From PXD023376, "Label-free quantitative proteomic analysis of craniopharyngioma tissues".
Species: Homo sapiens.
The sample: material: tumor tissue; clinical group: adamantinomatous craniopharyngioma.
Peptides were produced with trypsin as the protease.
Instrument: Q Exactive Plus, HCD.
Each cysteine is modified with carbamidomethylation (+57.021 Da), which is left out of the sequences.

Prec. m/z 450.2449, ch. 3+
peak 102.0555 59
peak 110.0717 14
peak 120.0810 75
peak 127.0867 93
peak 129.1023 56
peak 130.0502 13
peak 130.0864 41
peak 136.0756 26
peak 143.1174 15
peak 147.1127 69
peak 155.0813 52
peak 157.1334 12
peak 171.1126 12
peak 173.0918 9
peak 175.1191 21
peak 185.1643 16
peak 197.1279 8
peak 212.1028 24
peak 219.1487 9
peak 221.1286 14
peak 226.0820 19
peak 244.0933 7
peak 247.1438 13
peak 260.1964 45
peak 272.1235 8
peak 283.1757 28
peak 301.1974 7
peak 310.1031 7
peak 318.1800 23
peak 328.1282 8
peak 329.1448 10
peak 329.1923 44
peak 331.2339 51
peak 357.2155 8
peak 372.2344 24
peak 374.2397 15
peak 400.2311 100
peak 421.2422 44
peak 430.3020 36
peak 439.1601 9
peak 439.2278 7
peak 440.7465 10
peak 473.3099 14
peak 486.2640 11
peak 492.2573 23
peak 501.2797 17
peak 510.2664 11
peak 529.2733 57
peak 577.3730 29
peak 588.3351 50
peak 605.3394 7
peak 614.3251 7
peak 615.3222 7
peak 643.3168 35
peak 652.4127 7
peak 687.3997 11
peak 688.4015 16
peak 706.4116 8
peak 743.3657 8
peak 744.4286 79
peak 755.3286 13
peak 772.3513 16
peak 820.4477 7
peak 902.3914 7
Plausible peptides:
1. RTAAENEFVALK (prob. 0.99)
PTMs: none
Monoisotopic mass: 1347.7147 Da
Explained intensity: 58%
Backbone bonds with an ion: 9 of 11
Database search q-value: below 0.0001
Taxon: Homo sapiens
Explained peaks: 102.0555 immonium E | 120.0810 immonium F | 129.1023 y1-18 | 130.0864 y1-17 | 143.1174 int. VA-28 | 147.1127 y1 | 171.1126 int. VA | 173.0918 int. TA | 219.1487 int. FV-28 | 226.0820 int. EN-18 | 244.0933 int. EN | 247.1438 int. FV | 260.1964 y2 | 272.1235 int. AAE | 301.1974 a3 | 318.1800 int. FVA | 329.1923 b3 | 331.2339 y3 | 372.2344 a4 | 400.2311 b4 | 430.3020 y4 | 501.2797 a5 | 529.2733 b5 | 577.3730 y5 | 615.3222 a6 | 643.3168 b6 | 688.4015 y6-18 | 706.4116 y6 | 755.3286 b7-17 | 772.3513 b7 | 820.4477 y7 | 902.3914 b8-17
Likely also present: GPGVDVNLK [z=2] - 155.0813 b2 | 212.1028 b3 | 374.2397 y3 | 473.3099 y4 | 588.3351 y5 | 687.3997 y6 | 744.4286 y7